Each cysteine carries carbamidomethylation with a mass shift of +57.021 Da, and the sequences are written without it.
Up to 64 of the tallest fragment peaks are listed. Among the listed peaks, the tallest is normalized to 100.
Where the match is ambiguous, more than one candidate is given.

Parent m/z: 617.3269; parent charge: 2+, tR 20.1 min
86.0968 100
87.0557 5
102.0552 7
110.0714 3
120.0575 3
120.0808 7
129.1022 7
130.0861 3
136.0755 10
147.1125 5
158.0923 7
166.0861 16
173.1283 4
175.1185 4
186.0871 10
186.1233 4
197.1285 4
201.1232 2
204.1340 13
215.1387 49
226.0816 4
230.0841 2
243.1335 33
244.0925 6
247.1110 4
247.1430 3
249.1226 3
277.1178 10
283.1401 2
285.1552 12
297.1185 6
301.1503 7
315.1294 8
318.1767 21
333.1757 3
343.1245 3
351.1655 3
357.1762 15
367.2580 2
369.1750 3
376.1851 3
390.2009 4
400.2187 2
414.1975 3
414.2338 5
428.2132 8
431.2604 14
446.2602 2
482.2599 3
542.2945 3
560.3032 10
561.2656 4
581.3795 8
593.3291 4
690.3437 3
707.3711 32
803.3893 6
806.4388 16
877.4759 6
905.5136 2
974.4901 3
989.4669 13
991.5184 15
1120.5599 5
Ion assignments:
- y1 +K, 147.1125
- y2 +G, 204.1340
- y3 +N, 318.1767
- y4 +L, 431.2604
- y5 +E, 560.3032
- y6 +F, 707.3711
- y7 +V, 806.4388
- y8 +A, 877.4759
- y9 +N, 991.5184
- y10 +E, 1120.5599
- b2 +IE, 243.1335
- b3 +N, 357.1762
- b4 +A, 428.2132
- b7 +VFE, 803.3893
- y1-H2O, 129.1022
- y1-NH3, 130.0861
- y2-H2O, 186.1233
- y3-NH3, 301.1503
- y4-NH3, 414.2338
- y5-H2O, 542.2945
- y6-NH3, 690.3437
- y9-NH3, 974.4901
- a2, 215.1387
- a4, 400.2187
- internal-NA-CO, 158.0923
- internal-NA, 186.0871
- internal-EN-H2O, 226.0816
- internal-EN, 244.0925
- internal-VF, 247.1430
- internal-FE-CO, 249.1226
- internal-FE, 277.1178
- internal-NAV, 285.1552
- internal-ENA-H2O, 297.1185
- internal-ENA, 315.1294
- internal-VFE, 376.1851
- internal-FEL, 390.2009
- internal-ENAV, 414.1975
- L/I immonium, 86.0968
- N immonium, 87.0557
- E immonium, 102.0552
- F immonium, 120.0808
Peptide matches:
* IENAVFELNGK (prob. 99%)
Mods: none; Calculated mass: 1232.6401 Da; Error: -0.7 ppm; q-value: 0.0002; Protein's organism: Thermoclostridium stercorarium; Residues the ladder does not order: none

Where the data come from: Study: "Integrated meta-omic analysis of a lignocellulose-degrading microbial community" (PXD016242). Cleaved with trypsin. Fragmentation: HCD; instrument: Q Exactive.